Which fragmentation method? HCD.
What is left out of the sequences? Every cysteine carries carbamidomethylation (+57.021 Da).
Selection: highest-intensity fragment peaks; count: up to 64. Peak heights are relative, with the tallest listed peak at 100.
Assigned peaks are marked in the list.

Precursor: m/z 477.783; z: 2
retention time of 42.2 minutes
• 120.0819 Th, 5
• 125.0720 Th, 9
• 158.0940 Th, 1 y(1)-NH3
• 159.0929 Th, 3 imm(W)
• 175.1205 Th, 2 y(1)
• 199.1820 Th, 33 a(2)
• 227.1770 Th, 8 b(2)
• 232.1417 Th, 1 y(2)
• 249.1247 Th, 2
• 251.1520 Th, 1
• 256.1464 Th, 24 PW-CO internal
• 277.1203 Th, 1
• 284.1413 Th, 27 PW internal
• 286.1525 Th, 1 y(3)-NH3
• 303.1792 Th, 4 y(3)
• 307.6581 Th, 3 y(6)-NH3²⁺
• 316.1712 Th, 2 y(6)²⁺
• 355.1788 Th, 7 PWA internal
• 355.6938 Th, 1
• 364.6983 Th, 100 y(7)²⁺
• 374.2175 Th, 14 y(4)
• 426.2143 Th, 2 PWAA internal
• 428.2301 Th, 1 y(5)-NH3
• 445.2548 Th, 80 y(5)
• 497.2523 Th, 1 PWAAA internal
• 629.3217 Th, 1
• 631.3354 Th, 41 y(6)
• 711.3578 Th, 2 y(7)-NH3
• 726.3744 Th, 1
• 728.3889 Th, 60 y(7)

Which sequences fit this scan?
LIPWAAAGR, probability 0.99

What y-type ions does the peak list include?
y1, y2, y3, y4, y5, y6 and y7.

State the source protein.
Transferrin receptor protein 2 (TFR2, Q9UP52), residues 71 to 79.

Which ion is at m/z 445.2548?
The ion y(5) accounts for m/z 445.2548: the last 5 residues (AAAGR), charge 1+.

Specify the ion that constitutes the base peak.
Peak m/z 364.6983 -> y(7)²⁺: the last 7 residues (PWAAAGR), charge 2+.